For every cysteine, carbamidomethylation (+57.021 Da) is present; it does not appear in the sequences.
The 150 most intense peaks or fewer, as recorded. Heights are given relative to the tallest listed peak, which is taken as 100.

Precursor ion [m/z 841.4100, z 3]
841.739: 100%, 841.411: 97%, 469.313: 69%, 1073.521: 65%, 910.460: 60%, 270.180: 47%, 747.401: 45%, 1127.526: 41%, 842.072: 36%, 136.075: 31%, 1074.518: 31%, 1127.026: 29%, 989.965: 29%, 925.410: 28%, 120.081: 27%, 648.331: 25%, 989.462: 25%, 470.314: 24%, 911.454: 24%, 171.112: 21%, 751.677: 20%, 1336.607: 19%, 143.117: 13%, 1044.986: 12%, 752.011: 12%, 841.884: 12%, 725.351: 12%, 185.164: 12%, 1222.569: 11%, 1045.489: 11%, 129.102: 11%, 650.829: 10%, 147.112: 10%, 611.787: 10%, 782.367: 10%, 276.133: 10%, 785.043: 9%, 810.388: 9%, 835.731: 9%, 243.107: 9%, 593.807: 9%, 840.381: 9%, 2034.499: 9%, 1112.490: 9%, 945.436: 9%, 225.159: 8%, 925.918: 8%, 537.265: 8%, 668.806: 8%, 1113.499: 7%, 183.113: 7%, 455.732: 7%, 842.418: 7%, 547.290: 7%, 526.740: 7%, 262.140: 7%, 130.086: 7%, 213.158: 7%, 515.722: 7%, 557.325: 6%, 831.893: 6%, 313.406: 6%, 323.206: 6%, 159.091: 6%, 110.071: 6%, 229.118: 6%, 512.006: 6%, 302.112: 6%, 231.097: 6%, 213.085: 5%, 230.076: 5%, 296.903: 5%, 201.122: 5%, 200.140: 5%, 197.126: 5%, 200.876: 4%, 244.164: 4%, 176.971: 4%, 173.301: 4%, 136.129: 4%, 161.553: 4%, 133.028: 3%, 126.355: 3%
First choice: GLVFQKDDGFDNLYYVTREDK
Match confidence: high
Cleavages seen: 14 of 20
Protein match: CST complex subunit STN1 (STN1, Q9H668)
Residues: 278-298
Protein's organism: Homo sapiens
Precursor neutral mass: 2521.208 Da
Order not shown by the fragments: G1-L2, F4-Q5, G9-D11, R18-E19
Ion assignments:
imm(F)	120.081
y1-H2O	129.102
y1-NH3	130.086
imm(Y)	136.075
a2	143.117
y1	147.112
b2	171.112
VT-H2O internal	183.113
LV-CO internal	185.164
VT internal	201.122
LV internal	213.158
DN internal	230.076
y2	262.140
b3	270.180
FQ internal	276.133
y7 2+	455.732
y8 2+	537.265
y4	547.290
y9 2+	593.807
b11 2+	611.787
y5	648.331
y10 2+	650.829
b12 2+	668.806
b13 2+	725.351
y6	747.401
y13 2+	810.388
prec-NH3 3+	835.731
prec 3+	841.411
prec 3+ iso1	841.739
prec 3+ iso2	842.072
y7	910.460
y15 2+	925.410
y15 2+ iso1	925.918
y16 2+	989.462
y16 2+ iso1	989.965
y17-NH3 2+	1044.986
y17-NH3 2+ iso1	1045.489
y8	1073.521
y8 iso1	1074.518
y18 2+	1127.026
y18 2+ iso1	1127.526
b11	1222.569
b12	1336.607

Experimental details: The analysed material came from Homo sapiens. Cleaved with trypsin. Ion dissociation was performed by HCD.